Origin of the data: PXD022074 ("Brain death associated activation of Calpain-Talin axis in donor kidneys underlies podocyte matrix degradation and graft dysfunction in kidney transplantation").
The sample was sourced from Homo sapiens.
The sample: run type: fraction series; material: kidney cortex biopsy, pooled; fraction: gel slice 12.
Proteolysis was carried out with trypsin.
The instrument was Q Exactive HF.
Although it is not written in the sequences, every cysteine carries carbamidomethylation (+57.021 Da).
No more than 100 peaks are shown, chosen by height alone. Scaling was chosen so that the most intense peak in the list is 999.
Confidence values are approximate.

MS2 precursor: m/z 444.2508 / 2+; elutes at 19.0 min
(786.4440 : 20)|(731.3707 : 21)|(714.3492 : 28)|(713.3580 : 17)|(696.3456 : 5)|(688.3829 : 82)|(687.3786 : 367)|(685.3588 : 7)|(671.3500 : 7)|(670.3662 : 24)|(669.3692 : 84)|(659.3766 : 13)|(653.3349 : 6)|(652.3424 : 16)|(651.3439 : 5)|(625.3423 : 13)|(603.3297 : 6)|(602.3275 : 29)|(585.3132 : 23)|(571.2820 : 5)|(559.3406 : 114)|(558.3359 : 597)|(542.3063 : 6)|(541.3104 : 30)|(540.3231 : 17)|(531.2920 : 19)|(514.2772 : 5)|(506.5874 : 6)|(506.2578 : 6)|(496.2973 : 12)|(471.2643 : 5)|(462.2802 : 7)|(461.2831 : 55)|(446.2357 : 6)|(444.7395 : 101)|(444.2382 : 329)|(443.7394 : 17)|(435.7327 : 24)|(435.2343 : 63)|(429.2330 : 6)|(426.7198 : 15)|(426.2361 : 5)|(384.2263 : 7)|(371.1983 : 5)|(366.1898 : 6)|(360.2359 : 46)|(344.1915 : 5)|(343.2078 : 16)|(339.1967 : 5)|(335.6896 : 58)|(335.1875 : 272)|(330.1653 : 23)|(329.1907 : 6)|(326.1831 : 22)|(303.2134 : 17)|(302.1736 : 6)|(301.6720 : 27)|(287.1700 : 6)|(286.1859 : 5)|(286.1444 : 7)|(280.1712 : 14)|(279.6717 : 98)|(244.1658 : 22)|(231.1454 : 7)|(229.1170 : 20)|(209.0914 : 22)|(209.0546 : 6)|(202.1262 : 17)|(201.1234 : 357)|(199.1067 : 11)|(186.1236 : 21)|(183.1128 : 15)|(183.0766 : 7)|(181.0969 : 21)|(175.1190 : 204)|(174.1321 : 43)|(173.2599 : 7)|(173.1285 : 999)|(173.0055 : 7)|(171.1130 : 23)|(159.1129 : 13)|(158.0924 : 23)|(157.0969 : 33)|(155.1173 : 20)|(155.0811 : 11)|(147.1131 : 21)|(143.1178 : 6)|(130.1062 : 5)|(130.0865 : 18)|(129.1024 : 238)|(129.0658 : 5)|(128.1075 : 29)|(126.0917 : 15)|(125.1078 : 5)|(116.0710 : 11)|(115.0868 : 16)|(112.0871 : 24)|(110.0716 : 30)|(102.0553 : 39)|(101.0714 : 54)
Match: TVEPTGKR
Match confidence: 0.99
Mods: none
Source protein: RNA-binding protein RO60 (RO60, P10155)
Position in protein: 363-370
Residues the ladder does not order: none
Fragment assignments:
- 175.1190: y1
- 303.2134: y2
- 360.2359: y3
- 461.2831: y4
- 231.1454: y4^2
- 558.3359: y5
- 279.6717: y5^2
- 687.3786: y6
- 344.1915: y6^2
- 786.4440: y7
- 201.1234: b2
- 330.1653: b3
- 158.0924: y1-17
- 286.1859: y2-17
- 343.2078: y3-17
- 540.3231: y5-18
- 541.3104: y5-17
- 669.3692: y6-18
- 335.1875: y6-18^2
- 183.1128: b2-18
- 173.1285: a2
- 171.1130: int(PT-28)
- 181.0969: int(PT-18)
- 186.1236: int(GK)
- 199.1067: int(PT)
- 229.1170: int(VE)
- 287.1700: int(TGK)
- 384.2263: int(PTGK)
- 102.0553: imm. E
- 112.0871: imm. R-17
- 174.1321: a2 M+1
- 202.1262: b2 M+1
- 280.1712: y5^2 M+1
- 335.6896: y6-18^2 M+1
- 559.3406: y5 M+1
- 670.3662: y6-18 M+1
- 688.3829: y6 M+1